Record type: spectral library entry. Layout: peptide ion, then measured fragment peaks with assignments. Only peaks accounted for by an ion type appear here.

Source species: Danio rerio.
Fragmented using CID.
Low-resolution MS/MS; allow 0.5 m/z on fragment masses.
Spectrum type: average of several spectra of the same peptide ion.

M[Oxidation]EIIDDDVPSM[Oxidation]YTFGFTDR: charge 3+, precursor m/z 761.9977
mz[390.80] = 17 [y3]
mz[503.00] = 6 [b4]
mz[538.00] = 16 [y4]
mz[595.00] = 36 [y5]
mz[596.00] = 15 [y5 isotope]
mz[618.00] = 5 [b5]
mz[669.20] = 100 [y11^2+]
mz[719.00] = 10 [y12^2+]
mz[742.20] = 12 [y6]
mz[756.00] = 85 [prec-H2O^3+]
mz[772.00] = 18 [b13^2+]
mz[843.20] = 7 [y7]
mz[848.20] = 9 [b7]
mz[891.60] = 12 [y15^2+]
mz[929.20] = 8 [b8-H2O]
mz[947.20] = 79 [b8 or b16^2+]
mz[1006.20] = 8 [y8]
Posterior probability: 0.99